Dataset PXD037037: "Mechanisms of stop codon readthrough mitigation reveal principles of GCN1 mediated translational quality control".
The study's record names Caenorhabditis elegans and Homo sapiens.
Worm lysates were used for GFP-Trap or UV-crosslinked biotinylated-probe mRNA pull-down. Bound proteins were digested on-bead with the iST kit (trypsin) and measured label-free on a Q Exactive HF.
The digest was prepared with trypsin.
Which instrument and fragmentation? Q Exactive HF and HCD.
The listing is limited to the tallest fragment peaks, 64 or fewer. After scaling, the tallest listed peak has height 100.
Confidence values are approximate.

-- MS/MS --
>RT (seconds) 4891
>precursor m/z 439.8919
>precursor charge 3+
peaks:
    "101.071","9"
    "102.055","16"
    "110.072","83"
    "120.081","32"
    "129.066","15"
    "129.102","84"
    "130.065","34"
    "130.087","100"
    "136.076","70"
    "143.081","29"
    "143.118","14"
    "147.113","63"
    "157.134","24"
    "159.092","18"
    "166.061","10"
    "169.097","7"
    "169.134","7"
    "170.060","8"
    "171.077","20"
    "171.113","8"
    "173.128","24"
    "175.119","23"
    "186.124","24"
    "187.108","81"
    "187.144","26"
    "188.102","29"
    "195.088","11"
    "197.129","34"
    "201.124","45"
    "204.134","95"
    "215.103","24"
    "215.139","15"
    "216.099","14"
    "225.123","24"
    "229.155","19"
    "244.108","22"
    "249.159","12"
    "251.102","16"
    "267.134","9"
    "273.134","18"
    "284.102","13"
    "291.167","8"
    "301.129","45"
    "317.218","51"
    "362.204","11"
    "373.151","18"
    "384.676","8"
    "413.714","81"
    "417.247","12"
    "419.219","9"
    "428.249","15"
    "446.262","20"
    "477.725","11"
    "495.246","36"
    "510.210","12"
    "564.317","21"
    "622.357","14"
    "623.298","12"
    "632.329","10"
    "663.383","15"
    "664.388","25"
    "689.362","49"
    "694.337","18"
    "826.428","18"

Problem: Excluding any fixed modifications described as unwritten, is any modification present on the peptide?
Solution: Modifications to report: none.

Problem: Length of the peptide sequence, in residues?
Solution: It contains 11 residues.

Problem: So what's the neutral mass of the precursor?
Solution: That works out to 1316.654 Da: (m/z − 1.00728) × 3.

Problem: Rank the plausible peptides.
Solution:
1) NTLYHGWELGK | confident

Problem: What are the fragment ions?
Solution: {"Imm-E": 102.055, "Imm-H": 110.072, "y1-H2O": 129.102, "y1-NH3": 130.087, "Imm-Y": 136.076, "int LG-CO": 143.118, "y1": 147.113, "Imm-W": 159.092, "int LG": 171.113, "y2-H2O": 186.124, "y2-NH3": 187.108, "int TL-CO": 187.144, "a2": 188.102, "int HG": 195.088, "int TL-H2O": 197.129, "y2": 204.134, "int TL": 215.139, "b2": 216.099, "int GW": 244.108, "int YH-CO": 273.134, "int YH": 301.129, "y3": 317.218, "int GWE": 373.151, "y7++": 413.714, "y4-H2O": 428.249, "y4": 446.262, "y8++": 495.246, "int HGWE": 510.210, "y6": 689.362, "y7": 826.428}

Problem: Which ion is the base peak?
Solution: The signal at m/z 130.087 is annotated y1-NH3: the last residue (K), charge 1+ after loss of ammonia.

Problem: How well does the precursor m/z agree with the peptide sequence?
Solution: Calculated m/z 439.8911 implies an error of +1.9 ppm.